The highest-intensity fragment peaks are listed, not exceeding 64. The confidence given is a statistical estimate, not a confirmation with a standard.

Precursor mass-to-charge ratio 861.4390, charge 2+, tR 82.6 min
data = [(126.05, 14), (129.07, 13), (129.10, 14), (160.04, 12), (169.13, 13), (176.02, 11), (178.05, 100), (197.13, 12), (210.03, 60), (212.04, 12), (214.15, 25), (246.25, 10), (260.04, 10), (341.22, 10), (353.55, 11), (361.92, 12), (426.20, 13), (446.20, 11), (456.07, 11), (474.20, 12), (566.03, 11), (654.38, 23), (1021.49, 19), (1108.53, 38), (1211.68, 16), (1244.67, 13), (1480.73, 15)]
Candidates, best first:
  QISTAISPDQNTTAFK [0.60]
Neutral mass: 1720.863 Da
Peaks accounted for: {"129.10": "y1-H2O", "214.15": "a2", "1021.49": "y9", "1108.53": "y10", "1480.73": "y14"}

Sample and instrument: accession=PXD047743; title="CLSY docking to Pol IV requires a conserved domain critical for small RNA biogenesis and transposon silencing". The sample was taken from Arabidopsis thaliana. Flower tissue immunoprecipitation, methanol/ammonium acetate precipitation, reduction, alkylation, trypsin digestion; Easy-nanoLC-1000 coupled to Q-Exactive Plus, data-dependent acquisition, 160 min gradient. Recorded for this sample: material: flowers, immunoprecipitated. The proteins underwent trypsin digestion.